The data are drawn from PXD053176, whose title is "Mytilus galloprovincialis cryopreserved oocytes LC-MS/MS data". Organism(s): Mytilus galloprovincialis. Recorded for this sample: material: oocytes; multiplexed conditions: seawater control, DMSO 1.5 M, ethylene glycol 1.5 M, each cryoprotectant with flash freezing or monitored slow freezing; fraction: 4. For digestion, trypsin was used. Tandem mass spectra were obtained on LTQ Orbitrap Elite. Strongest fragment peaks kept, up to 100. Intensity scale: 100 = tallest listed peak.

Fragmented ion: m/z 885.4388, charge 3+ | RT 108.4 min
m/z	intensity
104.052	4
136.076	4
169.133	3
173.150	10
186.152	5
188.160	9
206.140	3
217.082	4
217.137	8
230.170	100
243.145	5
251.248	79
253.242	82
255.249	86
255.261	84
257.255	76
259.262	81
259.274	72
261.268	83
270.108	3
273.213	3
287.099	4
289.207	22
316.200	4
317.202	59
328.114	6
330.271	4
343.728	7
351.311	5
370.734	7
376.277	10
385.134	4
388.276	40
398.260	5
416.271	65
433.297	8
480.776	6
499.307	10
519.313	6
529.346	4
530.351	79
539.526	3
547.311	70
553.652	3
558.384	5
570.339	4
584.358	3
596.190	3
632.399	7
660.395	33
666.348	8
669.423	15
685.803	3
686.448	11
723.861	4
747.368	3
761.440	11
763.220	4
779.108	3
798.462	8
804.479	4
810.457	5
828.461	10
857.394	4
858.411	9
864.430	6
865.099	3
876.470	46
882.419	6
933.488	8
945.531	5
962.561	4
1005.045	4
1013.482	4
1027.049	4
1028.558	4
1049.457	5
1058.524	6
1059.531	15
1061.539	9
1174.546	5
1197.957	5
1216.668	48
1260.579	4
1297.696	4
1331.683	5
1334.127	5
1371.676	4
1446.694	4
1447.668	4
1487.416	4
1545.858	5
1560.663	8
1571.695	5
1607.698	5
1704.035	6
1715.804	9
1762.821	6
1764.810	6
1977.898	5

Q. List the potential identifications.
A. (tmt)-SVMITDGPDDNGNM(ox)FERPGK(tmt) - almost certain

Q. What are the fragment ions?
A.
104.052: Imm-M
230.170: tag ion
270.108: DGP internal
287.099: DNG internal
289.207: a1
317.202: b1
328.114: PDD internal
343.728: y4^2
376.277: y1
385.134: DGPD internal
388.276: a2
398.260: b2-H2O
416.271: b2
433.297: y2
519.313: a3
530.351: y3
547.311: b3
632.399: a4
660.395: b4
669.423: y4-NH3
686.448: y4
761.440: b5
798.462: y5-NH3
876.470: b6
933.488: b7
945.531: y6-NH3
962.561: y6
1216.668: y9-CH4SO
1977.898: y16-NH3